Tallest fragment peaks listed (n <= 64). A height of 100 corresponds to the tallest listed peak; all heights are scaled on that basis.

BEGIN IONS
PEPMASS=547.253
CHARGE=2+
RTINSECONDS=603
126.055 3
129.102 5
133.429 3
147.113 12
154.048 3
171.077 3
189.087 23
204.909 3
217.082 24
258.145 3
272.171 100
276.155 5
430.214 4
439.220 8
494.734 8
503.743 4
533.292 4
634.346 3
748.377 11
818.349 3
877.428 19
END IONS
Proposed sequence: SEENTKEEK, probability 99%
Modified residues: none; Formula: C43H72N12O21; Matched intensity: 55%; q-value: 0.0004; Organism: Mus musculus
Explained peaks: 129.102 = y1-H2O+, 147.113 = y1+, 189.087 = a2+, 217.082 = b2+, 258.145 = y2-H2O+, 276.155 = y2+, 430.214 = y7-H2O++, 439.220 = y7++, 494.734 = y8-H2O++, 503.743 = y8++, 533.292 = y4+, 634.346 = y5+, 748.377 = y6+, 818.349 = b7+, 877.428 = y7+

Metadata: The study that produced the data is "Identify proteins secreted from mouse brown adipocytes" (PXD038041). Organism(s): Mus musculus. Conditions of this sample: strain: immortalized brown preadipocytes; material: conditioned medium of differentiated brown adipocytes; medium: serum-free medium, 24 h; extract: 3-kDa concentrated secreted proteins, in-gel tryptic digest. Digested with trypsin. Acquired on Q Exactive.